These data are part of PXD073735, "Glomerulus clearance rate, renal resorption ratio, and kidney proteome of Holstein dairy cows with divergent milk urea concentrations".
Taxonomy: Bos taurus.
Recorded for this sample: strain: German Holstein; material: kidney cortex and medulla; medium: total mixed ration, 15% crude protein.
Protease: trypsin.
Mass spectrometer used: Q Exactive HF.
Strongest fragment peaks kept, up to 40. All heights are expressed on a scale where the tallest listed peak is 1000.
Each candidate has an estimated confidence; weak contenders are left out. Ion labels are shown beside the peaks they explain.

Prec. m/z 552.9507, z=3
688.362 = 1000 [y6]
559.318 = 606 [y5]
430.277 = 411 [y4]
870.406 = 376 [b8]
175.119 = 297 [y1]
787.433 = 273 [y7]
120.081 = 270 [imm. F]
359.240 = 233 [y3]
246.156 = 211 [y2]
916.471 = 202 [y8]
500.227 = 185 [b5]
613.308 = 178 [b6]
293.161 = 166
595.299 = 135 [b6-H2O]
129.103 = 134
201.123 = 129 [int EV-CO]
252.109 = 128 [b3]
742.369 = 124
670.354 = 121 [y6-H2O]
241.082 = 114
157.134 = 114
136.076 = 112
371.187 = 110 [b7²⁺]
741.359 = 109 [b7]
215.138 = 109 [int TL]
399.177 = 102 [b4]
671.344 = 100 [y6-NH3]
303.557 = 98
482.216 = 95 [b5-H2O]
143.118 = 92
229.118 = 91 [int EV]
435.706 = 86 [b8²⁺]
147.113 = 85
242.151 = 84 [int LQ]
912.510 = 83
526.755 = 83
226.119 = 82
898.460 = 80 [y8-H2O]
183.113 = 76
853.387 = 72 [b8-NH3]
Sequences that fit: {"GGHFTLQEVEEALAR": "99%"}
Monoisotopic mass: 1655.8267 Da
Precursor mass error: +2.1 ppm
Backbone bonds with an ion: 12 of 14
From protein: Alanine--glyoxylate aminotransferase (AGXT, A7MBF1)
Protein positions: 153-167
Organism: Bos taurus
Observed mass: 1655.830 Da
Termini: one end was not made by the enzyme
Residues whose order the peaks leave open: G1-H3